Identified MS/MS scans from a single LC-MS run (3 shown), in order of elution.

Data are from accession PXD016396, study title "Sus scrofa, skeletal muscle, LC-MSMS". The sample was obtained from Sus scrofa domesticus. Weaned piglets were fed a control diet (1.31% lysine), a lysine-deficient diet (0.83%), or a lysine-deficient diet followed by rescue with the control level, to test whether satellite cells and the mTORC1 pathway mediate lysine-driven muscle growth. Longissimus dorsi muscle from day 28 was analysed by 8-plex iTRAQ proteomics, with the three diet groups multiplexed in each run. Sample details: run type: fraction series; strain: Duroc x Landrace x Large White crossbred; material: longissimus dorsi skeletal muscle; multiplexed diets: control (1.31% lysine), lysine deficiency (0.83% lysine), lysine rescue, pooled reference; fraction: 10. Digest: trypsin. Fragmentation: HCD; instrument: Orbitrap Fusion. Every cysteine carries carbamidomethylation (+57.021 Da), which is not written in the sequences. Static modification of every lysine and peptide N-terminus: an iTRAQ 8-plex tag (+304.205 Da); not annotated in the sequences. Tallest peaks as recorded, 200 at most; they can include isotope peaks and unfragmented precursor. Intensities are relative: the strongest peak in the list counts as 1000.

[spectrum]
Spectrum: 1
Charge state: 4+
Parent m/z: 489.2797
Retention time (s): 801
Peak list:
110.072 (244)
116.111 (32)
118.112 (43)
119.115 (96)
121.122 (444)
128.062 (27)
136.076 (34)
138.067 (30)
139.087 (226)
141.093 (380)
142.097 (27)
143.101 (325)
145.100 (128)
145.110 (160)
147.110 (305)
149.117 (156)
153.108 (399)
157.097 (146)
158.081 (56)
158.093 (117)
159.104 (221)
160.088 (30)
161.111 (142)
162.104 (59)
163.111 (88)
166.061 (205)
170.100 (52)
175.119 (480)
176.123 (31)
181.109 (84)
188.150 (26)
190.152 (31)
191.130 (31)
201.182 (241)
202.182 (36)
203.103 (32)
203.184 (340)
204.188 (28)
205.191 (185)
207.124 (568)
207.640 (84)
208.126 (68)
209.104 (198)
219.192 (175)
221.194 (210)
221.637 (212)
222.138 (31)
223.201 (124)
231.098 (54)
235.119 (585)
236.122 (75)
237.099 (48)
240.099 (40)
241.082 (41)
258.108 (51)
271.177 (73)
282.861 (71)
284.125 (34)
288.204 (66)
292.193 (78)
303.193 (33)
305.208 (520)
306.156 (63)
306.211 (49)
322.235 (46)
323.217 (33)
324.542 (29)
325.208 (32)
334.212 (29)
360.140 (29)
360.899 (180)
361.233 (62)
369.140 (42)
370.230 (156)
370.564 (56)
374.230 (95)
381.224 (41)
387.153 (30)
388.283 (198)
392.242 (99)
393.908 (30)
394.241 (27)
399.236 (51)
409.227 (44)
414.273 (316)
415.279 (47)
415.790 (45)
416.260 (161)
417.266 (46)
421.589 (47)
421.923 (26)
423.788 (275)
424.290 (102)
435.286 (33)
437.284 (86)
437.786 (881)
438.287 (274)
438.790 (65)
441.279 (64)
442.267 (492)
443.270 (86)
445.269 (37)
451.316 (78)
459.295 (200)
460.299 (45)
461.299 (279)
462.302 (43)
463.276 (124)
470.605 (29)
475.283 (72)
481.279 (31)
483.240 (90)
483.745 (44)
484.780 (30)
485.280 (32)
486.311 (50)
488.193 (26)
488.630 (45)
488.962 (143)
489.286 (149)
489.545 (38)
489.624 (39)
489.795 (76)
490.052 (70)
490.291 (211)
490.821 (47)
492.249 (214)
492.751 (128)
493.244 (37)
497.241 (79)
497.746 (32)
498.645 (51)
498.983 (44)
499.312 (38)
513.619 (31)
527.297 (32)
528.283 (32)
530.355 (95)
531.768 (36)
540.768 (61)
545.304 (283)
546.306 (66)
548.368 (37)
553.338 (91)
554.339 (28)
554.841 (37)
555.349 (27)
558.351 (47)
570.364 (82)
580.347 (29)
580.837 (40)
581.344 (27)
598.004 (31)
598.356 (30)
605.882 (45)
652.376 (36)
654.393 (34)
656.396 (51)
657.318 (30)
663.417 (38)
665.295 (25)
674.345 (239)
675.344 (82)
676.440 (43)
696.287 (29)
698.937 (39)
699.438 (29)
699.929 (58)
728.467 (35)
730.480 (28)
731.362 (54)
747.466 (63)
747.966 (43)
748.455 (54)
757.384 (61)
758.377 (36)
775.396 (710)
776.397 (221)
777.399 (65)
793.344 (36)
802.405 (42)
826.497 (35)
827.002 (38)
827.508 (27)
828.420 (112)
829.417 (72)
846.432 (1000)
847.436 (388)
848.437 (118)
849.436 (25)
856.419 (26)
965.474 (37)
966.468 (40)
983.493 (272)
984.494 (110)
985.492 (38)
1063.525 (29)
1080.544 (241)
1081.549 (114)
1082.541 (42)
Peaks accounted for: [(175.119, "y1 +R"), (288.204, "y2 +L"), (416.260, "y3 +Q"), (545.304, "y4 +E"), (674.345, "y5 +E"), (775.396, "y6 +T"), (846.432, "y7 +A"), (983.493, "y8 +H"), (492.249, "y8^2"), (1080.544, "y9 +P"), (540.768, "y9^2"), (442.267, "b1 +H"), (221.637, "b1^2"), (437.786, "b2^2 +K"), (292.193, "b2^3"), (486.311, "b3^2 +P"), (324.542, "b3^3"), (554.841, "b4^2 +H"), (370.230, "b4^3"), (393.908, "b5^3 +A"), (470.605, "b7^3 +TE"), (513.619, "b8^3 +E"), (158.093, "y1-NH3"), (271.177, "y2-NH3"), (399.236, "y3-NH3"), (527.297, "y4-H2O"), (528.283, "y4-NH3"), (657.318, "y5-NH3"), (757.384, "y6-H2O"), (758.377, "y6-NH3"), (828.420, "y7-H2O"), (965.474, "y8-H2O"), (966.468, "y8-NH3"), (483.240, "y8-H2O^2"), (1063.525, "y9-NH3"), (531.768, "y9-H2O^2"), (414.273, "a1"), (484.780, "prec-H2O^4"), (181.109, "int(HA-CO)"), (203.103, "int(TE-CO)"), (207.124, "int(PH-CO)"), (209.104, "int(HA)"), (231.098, "int(TE)"), (235.119, "int(PH)"), (240.099, "int(EQ-H2O)"), (258.108, "int(EQ)"), (306.156, "int(PHA)"), (360.140, "int(TEE)"), (530.355, "int(KP)"), (110.072, "imm(H)"), (116.111, "tag reporter"), (118.112, "tag reporter"), (119.115, "tag reporter"), (121.122, "tag reporter"), (176.123, "y1 13C"), (208.126, "int(PH-CO) 13C"), (222.138, "b1^2 13C"), (236.122, "int(PH) 13C"), (370.564, "b4^3 13C"), (394.241, "b5^3 13C"), (415.279, "a1 13C"), (417.266, "y3 13C"), (438.287, "b2^2 13C"), (438.790, "b2^2 13C2"), (443.270, "b1 13C"), (483.745, "y8-H2O^2 13C"), (492.751, "y8^2 13C"), (546.306, "y4 13C"), (675.344, "y5 13C"), (776.397, "y6 13C"), (777.399, "y6 13C2"), (829.417, "y7-H2O 13C"), (847.436, "y7 13C"), (848.437, "y7 13C2"), (849.436, "y7 13C3"), (984.494, "y8 13C"), (985.492, "y8 13C2"), (1081.549, "y9 13C")]
Candidates, best first: {"HKPHATEEQLR": 0.99}

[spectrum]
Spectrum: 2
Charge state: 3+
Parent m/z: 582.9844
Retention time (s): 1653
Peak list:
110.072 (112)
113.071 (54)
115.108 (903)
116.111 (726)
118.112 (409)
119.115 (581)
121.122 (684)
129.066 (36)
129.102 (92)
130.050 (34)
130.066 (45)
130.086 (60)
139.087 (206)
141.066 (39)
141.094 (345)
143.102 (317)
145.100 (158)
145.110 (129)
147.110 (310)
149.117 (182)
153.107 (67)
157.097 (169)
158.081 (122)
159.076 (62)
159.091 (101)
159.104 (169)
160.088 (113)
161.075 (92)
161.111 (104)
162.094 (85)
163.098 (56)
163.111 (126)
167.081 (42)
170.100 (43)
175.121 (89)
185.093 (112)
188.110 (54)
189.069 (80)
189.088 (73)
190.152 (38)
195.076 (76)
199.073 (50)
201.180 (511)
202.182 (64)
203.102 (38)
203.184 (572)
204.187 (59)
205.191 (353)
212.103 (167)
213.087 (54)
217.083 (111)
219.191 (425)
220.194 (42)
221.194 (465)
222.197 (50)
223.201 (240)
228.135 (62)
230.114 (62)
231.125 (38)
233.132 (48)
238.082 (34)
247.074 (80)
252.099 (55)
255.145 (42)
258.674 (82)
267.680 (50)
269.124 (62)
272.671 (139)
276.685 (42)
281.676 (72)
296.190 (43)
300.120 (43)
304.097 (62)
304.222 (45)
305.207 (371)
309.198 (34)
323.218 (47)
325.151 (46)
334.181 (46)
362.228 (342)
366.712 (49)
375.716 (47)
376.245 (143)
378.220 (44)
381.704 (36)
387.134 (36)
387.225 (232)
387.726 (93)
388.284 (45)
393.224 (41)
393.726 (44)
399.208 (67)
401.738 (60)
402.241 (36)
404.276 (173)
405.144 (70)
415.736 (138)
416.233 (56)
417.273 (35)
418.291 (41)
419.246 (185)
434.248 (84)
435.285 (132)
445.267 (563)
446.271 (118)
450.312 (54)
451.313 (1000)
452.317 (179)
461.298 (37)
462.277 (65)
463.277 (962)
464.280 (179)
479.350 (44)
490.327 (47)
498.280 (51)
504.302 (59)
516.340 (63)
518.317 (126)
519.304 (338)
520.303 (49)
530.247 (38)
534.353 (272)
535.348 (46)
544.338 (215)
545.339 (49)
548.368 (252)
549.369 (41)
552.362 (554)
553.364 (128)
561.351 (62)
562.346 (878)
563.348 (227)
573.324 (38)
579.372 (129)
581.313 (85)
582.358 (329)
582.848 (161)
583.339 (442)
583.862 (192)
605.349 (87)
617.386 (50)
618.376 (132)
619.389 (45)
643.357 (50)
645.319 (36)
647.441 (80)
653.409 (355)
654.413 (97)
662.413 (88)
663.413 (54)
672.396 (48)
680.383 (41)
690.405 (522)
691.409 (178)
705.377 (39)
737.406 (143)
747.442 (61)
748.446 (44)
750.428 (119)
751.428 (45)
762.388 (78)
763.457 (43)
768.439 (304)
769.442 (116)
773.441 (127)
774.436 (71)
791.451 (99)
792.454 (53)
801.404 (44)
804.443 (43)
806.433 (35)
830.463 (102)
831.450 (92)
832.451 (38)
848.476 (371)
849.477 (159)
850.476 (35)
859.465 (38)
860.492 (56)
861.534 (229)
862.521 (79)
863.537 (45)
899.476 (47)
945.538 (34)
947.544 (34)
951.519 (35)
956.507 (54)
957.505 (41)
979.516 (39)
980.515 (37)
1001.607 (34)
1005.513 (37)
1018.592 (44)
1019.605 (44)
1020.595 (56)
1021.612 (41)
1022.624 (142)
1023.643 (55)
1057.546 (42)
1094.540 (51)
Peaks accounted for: [(451.313, "y1 +K"), (552.362, "y2 +T"), (276.685, "y2^2"), (653.409, "y3 +T"), (768.439, "y4 +D"), (899.476, "y5 +M"), (956.507, "y6 +G"), (1057.546, "y7 +T"), (362.228, "b1 +G"), (463.277, "b2 +T"), (562.346, "b3 +V"), (690.405, "b4 +Q"), (791.451, "b5 +T"), (848.476, "b6 +G"), (979.516, "b7 +M"), (1094.540, "b8 +D"), (267.680, "y2-H2O^2"), (750.428, "y4-H2O"), (375.716, "y4-H2O^2"), (445.267, "b2-H2O"), (544.338, "b3-H2O"), (672.396, "b4-H2O"), (773.441, "b5-H2O"), (830.463, "b6-H2O"), (831.450, "b6-NH3"), (435.285, "a2"), (534.353, "a3"), (662.413, "a4"), (763.457, "a5"), (951.519, "a7"), (405.144, "int(TGMD)"), (115.108, "tag reporter"), (116.111, "tag reporter"), (118.112, "tag reporter"), (119.115, "tag reporter"), (121.122, "tag reporter"), (446.271, "b2-H2O 13C"), (452.317, "y1 13C"), (464.280, "b2 13C"), (545.339, "b3-H2O 13C"), (553.364, "y2 13C"), (563.348, "b3 13C"), (654.413, "y3 13C"), (663.413, "a4 13C"), (691.409, "b4 13C"), (751.428, "y4-H2O 13C"), (769.442, "y4 13C"), (792.454, "b5 13C"), (832.451, "b6-NH3 13C"), (849.477, "b6 13C"), (850.476, "b6 13C2"), (957.505, "y6 13C"), (980.515, "b7 13C")]
Candidates, best first: {"GTVQTGMDTTK": 0.99}

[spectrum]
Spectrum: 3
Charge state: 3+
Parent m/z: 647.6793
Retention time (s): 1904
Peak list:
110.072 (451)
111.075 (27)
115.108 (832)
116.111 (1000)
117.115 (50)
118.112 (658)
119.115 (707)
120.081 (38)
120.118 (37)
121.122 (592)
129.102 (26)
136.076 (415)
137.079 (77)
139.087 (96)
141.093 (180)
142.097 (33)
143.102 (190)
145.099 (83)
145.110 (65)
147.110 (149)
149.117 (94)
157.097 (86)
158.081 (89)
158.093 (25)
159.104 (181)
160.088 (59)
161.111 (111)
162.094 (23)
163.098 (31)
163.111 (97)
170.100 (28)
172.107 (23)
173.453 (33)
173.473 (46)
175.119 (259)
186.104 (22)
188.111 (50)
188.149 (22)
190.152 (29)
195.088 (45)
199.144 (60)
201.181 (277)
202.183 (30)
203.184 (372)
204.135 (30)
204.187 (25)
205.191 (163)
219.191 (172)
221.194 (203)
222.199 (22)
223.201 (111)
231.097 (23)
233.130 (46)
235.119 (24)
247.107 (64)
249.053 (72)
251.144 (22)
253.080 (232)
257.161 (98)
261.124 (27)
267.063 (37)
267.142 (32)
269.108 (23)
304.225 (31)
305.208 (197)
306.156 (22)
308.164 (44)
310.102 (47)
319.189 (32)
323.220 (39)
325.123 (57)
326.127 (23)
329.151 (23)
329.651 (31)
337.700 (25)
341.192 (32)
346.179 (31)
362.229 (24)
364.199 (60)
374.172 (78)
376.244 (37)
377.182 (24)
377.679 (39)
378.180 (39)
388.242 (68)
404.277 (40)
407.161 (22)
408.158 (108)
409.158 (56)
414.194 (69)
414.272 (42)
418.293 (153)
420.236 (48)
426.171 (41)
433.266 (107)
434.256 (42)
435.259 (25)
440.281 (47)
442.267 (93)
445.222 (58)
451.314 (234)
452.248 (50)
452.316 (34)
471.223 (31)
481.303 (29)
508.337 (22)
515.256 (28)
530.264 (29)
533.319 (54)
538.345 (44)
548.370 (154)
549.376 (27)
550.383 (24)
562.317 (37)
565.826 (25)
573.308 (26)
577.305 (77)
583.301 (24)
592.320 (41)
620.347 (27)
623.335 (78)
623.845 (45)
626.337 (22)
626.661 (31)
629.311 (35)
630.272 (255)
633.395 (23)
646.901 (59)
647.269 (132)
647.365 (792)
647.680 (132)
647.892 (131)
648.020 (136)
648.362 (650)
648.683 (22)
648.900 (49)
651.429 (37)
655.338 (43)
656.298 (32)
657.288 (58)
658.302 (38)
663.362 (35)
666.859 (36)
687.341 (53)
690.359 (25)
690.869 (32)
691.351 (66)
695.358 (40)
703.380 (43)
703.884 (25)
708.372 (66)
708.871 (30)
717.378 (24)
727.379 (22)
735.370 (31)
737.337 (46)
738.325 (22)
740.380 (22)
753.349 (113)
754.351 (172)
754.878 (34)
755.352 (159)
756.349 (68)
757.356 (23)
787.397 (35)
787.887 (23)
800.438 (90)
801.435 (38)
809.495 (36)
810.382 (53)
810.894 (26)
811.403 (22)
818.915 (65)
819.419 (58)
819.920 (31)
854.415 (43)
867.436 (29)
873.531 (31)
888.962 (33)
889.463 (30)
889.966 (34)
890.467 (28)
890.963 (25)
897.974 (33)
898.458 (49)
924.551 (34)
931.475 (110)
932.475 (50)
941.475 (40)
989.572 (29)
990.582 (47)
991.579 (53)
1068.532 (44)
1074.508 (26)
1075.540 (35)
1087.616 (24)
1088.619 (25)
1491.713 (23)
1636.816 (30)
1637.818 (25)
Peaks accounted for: [(451.314, "y1 +K"), (548.370, "y2 +P"), (924.551, "y5 +GYR"), (1087.616, "y6 +Y"), (690.359, "y8^2 +EY"), (754.878, "y9^2 +E"), (433.266, "b1 +Q"), (562.317, "b2 +E"), (691.351, "b3 +E"), (854.415, "b4 +Y"), (1074.508, "b6 +YG"), (1491.713, "y9-NH3"), (737.337, "b9-NH3^2"), (663.362, "a3"), (647.680, "prec^3"), (136.076, "imm(Y)"), (115.108, "tag reporter"), (116.111, "tag reporter"), (117.115, "tag reporter"), (118.112, "tag reporter"), (119.115, "tag reporter"), (120.118, "tag reporter"), (121.122, "tag reporter"), (137.079, "imm(Y) 13C"), (452.316, "y1 13C"), (549.376, "y2 13C"), (648.020, "prec^3 13C"), (1088.619, "y6 13C")]
Candidates, best first: {"QEEYYGYRPK": 0.90}